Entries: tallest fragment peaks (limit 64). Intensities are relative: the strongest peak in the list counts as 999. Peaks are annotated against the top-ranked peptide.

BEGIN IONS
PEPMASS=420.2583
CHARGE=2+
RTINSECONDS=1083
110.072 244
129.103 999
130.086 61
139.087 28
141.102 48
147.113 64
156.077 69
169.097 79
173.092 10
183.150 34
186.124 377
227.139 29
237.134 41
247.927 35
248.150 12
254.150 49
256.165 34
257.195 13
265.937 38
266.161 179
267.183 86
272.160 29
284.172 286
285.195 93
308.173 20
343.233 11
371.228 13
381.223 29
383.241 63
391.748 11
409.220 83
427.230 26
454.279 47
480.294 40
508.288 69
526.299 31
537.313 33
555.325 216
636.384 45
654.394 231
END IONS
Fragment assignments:
y1 +K	147.113
y2 +H	284.172
y3 +V	383.241
y4 +A	454.279
y5 +T	555.325
y6 +V	654.394
y7^2 +K	391.748
b2 +GK	186.124
b3 +V	285.195
y1-H2O	129.103
y1-NH3	130.086
y2-H2O	266.161
y5-H2O	537.313
y6-H2O	636.384
b2-NH3	169.097
b3-H2O	267.183
a3	257.195
int. TA	173.092
int. VH	237.134
int. VTA-H2O	254.150
int. VTA	272.160
int. AVH	308.173
int. VTAV	371.228
int. TAVH	409.220
immonium H	110.072
Best candidate: GKVTAVHK 99%
Mass error: -0.5 ppm
Bonds covered: 7 of 7
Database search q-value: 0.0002
From protein: Isocitrate dehydrogenase [NAD] subunit beta, mitochondrial (IDH3B, O43837)
Taxon: Homo sapiens
Precursor neutral mass: 838.502 Da
Order not shown by the fragments: none

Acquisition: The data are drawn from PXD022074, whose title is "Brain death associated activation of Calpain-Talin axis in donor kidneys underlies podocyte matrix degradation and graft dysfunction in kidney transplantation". The biological source of the sample is Homo sapiens. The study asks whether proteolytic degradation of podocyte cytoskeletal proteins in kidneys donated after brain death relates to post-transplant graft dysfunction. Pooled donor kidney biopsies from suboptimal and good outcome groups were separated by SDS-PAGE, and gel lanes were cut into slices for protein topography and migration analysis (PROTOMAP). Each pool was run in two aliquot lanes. Conditions of this sample: run type: fraction series; material: kidney cortex biopsy, pooled; fraction: gel slice 16. Protease used: trypsin. Measurements were performed with Q Exactive HF as the instrument.